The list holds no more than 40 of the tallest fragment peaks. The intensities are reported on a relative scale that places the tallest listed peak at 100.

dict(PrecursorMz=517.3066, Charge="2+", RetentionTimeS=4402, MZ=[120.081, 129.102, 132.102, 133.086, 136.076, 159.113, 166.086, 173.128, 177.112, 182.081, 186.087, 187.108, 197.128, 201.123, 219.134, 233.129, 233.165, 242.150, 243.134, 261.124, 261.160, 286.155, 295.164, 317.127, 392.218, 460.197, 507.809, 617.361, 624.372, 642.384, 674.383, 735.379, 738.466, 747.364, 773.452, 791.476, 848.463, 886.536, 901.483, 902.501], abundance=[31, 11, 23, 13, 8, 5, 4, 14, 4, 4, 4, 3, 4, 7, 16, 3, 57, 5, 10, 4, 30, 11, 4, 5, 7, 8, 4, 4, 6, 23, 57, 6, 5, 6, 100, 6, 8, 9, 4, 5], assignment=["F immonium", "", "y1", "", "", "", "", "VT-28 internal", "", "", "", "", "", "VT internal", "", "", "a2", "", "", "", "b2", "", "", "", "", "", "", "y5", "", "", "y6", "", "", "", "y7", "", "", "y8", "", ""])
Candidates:
1. FLVGERVTL: near certain
Modified residues: none
Elemental formula: C48H80N12O13
Calculated mass: 1032.5968 Da
Share of listed intensity explained: 62%
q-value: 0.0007
From protein: Elongation factor 1-gamma (EEF1G, P26641)
Position in protein: 151-159
Precursor neutral mass: 1032.599 Da

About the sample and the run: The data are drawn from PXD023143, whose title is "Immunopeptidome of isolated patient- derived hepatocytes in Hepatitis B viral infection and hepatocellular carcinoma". The sample was obtained from Homo sapiens. Conditions of this sample: extract: HLA-I bound peptides (immunoprecipitation). The peptides were analyzed without enzymatic digestion. Instrument: Orbitrap Fusion Lumos; fragmentation: HCD.